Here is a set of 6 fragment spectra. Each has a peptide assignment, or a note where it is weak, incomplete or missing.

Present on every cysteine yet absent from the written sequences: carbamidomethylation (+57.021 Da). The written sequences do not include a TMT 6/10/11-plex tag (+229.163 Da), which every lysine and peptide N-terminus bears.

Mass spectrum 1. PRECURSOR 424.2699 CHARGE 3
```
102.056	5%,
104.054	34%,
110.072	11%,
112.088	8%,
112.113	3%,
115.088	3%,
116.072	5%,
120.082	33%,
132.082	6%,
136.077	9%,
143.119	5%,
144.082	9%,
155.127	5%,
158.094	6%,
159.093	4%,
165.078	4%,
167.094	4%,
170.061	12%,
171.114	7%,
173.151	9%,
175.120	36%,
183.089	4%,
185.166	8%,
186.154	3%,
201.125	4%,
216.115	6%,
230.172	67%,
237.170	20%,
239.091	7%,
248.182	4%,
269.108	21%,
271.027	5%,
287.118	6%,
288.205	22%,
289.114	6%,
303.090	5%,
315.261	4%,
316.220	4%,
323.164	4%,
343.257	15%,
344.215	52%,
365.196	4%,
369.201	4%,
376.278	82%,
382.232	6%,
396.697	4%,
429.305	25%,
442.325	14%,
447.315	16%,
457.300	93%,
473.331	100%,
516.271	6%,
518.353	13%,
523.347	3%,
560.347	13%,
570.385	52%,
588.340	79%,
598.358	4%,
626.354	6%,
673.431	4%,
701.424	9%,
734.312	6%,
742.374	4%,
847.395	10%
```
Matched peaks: 376.278 y1+ +K | 473.331 y2+ +P | 237.170 y2++ | 570.385 y3+ +P | 344.215 b1+ +N | 457.300 b2+ +L | 588.340 b3+ +M | 701.424 b4+ +I | 316.220 a1+ | 429.305 a2+ | 560.347 a3+ | 673.431 a4+ | 104.054 Imm-M | 230.172 cleaved tag
Candidate: NLMIPPK
Reliability: 95%
Formula: C53[13C]8H105N11[15N]2O13S
Explained intensity: 61%
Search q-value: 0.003

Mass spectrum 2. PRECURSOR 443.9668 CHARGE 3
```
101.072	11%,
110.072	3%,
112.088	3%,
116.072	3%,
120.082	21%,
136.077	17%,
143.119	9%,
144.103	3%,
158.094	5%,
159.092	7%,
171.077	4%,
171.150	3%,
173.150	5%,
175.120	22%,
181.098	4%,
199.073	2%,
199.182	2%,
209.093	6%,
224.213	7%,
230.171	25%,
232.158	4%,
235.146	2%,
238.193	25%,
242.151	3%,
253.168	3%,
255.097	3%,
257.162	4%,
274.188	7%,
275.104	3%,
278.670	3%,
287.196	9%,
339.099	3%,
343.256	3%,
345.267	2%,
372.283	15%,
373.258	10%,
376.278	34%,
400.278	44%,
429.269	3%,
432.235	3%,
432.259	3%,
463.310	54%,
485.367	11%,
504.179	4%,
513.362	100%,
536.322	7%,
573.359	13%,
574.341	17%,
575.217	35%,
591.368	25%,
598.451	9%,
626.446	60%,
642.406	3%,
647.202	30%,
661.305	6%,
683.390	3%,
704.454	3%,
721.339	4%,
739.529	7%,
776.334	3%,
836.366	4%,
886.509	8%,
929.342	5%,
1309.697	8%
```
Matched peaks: 376.278 y1+ +K | 463.310 y2+ +S | 232.158 y2++ | 591.368 y3+ +Q | 704.454 y4+ +L | 287.196 b1+ +G | 400.278 b2+ +L | 513.362 b3+ +L | 626.446 b4+ +L | 739.529 b5+ +L | 573.359 y3-H2O+ | 574.341 y3-NH3+ | 372.283 a2+ | 485.367 a3+ | 598.451 a4+ | 242.151 int LQ | 101.072 Imm-Q | 230.171 cleaved tag
Candidate: GLLLLQSK
Reliability: 99%
Formula: C56[13C]8H114N12[15N]2O15
Explained intensity: 58%
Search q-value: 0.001

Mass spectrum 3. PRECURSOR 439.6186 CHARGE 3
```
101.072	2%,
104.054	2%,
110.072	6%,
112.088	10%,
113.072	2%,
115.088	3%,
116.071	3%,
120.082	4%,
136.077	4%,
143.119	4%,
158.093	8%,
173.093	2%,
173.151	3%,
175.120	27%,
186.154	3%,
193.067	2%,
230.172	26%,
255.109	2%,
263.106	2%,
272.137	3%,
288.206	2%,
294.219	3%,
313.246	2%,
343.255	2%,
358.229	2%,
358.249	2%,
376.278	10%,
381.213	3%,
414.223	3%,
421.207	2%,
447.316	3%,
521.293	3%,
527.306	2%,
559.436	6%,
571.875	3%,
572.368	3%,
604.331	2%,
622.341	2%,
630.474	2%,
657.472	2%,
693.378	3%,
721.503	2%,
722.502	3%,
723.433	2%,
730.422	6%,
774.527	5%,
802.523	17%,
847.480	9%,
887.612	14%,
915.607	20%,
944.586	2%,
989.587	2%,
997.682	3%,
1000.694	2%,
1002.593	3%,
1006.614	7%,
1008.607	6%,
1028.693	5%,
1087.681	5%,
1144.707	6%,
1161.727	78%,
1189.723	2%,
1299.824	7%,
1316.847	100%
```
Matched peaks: 175.120 y1+ +R | 730.422 y7+ | 294.219 b1++ +K | 358.249 b3++ +AG | 802.523 b4+ +S | 915.607 b5+ +I | 1028.693 b6+ +I | 571.875 b7++ +N | 158.093 y1-NH3+ | 272.137 y2-NH3+ | 559.436 a1+ | 630.474 a2+ | 774.527 a4+ | 887.612 a5+ | 1000.694 a6+ | 1316.847 parent+ | 112.088 Imm-R-NH3 | 230.172 cleaved tag
Candidate: KAGSIINR
Reliability: 99%
Formula: C52[13C]8H107N15[15N]2O15
Explained intensity: 54%
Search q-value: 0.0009

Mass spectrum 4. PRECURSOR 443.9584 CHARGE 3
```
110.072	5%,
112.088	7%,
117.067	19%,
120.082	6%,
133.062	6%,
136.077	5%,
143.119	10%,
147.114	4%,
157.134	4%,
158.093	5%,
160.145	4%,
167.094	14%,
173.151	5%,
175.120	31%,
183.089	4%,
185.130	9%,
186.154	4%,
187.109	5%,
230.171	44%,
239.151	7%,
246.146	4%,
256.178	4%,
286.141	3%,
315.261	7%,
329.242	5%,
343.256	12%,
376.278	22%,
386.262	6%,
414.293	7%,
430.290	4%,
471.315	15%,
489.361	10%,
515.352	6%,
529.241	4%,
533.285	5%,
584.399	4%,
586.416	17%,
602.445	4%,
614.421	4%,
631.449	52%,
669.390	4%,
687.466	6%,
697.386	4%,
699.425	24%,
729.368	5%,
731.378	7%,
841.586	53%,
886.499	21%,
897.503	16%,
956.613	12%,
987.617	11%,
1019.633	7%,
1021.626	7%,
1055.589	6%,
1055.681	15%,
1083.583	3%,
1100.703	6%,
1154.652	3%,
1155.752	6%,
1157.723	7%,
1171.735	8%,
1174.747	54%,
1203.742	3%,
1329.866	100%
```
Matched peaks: 175.120 y1+ +R | 631.449 y3+ +VK | 987.617 y7+ | 343.256 b1+ +I | 414.293 b2+ +A | 471.315 b3+ +G | 584.399 b4+ +L | 699.425 b5+ +D | 1155.752 b7+ +VK | 158.093 y1-NH3+ | 515.352 y2-NH3+ | 614.421 y3-NH3+ | 315.261 a1+ | 1329.866 parent+ | 286.141 int GLD | 112.088 Imm-R-NH3 | 230.171 cleaved tag
Candidate: IAGLDVKR
Reliability: 99%
Formula: C54[13C]8H110N14[15N]2O15
Explained intensity: 43%
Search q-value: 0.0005

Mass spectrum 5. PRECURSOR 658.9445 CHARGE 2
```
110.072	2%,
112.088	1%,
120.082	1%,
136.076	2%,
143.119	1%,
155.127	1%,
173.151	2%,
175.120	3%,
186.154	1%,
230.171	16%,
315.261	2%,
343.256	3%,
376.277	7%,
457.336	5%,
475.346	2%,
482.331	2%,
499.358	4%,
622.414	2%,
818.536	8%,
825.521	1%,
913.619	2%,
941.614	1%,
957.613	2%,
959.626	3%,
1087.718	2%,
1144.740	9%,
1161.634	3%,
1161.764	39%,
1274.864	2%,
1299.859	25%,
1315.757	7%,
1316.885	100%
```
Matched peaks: 376.277 y1+ +K | 475.346 y2+ +V | 622.414 y3+ +F | 818.536 y5+ +PV | 343.256 b1+ +L | 499.358 b2+ +R | 941.614 b6+ | 457.336 y2-H2O+ | 957.613 y6-NH3+ | 482.331 b2-NH3+ | 825.521 b5-NH3+ | 315.261 a1+ | 913.619 a6+ | 1316.885 parent+ | 112.088 Imm-R-NH3 | 120.082 Imm-F | 230.171 cleaved tag
Candidate: LRPVFVK
Reliability: 90%
Formula: C58[13C]8H111N13[15N]2O12
Explained intensity: 61%
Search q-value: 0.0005

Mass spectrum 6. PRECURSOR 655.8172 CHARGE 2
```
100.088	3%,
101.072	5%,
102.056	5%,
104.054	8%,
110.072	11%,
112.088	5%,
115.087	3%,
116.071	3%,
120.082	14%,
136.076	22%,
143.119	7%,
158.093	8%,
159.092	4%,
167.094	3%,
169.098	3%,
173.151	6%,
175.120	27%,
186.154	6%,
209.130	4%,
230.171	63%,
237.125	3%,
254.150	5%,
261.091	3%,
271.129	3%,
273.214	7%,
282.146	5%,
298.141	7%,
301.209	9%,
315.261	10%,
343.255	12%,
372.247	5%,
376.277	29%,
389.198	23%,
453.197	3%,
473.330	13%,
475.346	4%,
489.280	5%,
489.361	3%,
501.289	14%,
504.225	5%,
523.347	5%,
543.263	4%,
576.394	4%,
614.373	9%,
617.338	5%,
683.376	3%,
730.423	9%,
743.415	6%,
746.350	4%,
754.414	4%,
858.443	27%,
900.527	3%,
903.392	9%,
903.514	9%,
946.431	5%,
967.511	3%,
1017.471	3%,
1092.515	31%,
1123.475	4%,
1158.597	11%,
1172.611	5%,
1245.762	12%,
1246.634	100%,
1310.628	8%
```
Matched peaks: 175.120 y1+ +R | 453.197 y3+ +M[Oxidation]M | 301.209 b1+ +A | 372.247 b2+ +A | 501.289 b3+ +E | 614.373 b4+ +I | 743.415 b5+ +E | 858.443 b6+ +D | 158.093 y1-NH3+ | 389.198 y3-CH4SO+ | 504.225 y4-CH4SO+ | 746.350 y6-CH4SO+ | 946.431 y8-CH4SO+ | 273.214 a1+ | 1310.628 parent+ | 102.056 Imm-E | 104.054 Imm-M | 112.088 Imm-R-NH3 | 230.171 cleaved tag
Candidate: AAEIEDM[Oxidation]MR
Reliability: 55%
Close rivals: AAEIEDMM[Oxidation]R, probability 45%
Positional isomers that this scan does not fully resolve.

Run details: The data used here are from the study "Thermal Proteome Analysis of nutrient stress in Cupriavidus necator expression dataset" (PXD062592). Taxon: Cupriavidus necator H16. The protease here was trypsin. Instrument = Q Exactive. These are deconvoluted peaks, so an ion of higher charge, the precursor included, can appear at its 1+ m/z.